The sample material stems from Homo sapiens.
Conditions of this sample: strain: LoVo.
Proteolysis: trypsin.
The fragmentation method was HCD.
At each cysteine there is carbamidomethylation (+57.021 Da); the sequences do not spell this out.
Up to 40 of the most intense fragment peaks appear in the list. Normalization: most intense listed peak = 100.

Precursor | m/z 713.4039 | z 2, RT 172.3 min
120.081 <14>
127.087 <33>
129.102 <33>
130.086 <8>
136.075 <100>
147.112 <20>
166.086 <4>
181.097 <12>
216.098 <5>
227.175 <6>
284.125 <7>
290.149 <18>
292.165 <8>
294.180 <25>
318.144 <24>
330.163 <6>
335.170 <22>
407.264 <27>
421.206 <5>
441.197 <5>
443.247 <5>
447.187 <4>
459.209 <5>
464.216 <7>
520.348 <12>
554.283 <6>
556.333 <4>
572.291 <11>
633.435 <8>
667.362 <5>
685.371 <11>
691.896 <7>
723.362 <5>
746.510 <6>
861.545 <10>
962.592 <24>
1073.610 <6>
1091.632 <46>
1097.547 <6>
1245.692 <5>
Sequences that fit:
#1 (carb)-YKETDLLILFK (confidence 99%)
PTMs: carbamylation on the N-terminus
Calculated monoisotopic mass: 1424.7915 Da
Precursor mass error: +1.2 ppm
Matched intensity: 72%
Backbone bonds with an ion: 9 of 10
Species: Homo sapiens
Observed mass: 1424.793 Da
Order taken from the database: Y1-K2
Assignments:
120.081 <14> <immonium F>
127.087 <33> <?>
129.102 <33> <y1-H2O>
130.086 <8> <y1-NH3>
136.075 <100> <immonium Y>
147.112 <20> <y1>
166.086 <4> <?>
181.097 <12> <?>
216.098 <5> <?>
227.175 <6> <internal LL>
284.125 <7> <?>
290.149 <18> <?>
292.165 <8> <?>
294.180 <25> <y2>
318.144 <24> <b2-NH3>
330.163 <6> <internal TDL>
335.170 <22> <b2>
407.264 <27> <y3>
421.206 <5> <?>
441.197 <5> <?>
443.247 <5> <internal TDLL>
447.187 <4> <b3-NH3>
459.209 <5> <internal ETDL>
464.216 <7> <b3>
520.348 <12> <y4>
554.283 <6> <?>
556.333 <4> <?>
572.291 <11> <?>
633.435 <8> <y5>
667.362 <5> <?>
685.371 <11> <?>
691.896 <7> <?>
723.362 <5> <?>
746.510 <6> <y6>
861.545 <10> <y7>
962.592 <24> <y8>
1073.610 <6> <?>
1091.632 <46> <y9>
1097.547 <6> <?>
1245.692 <5> <?>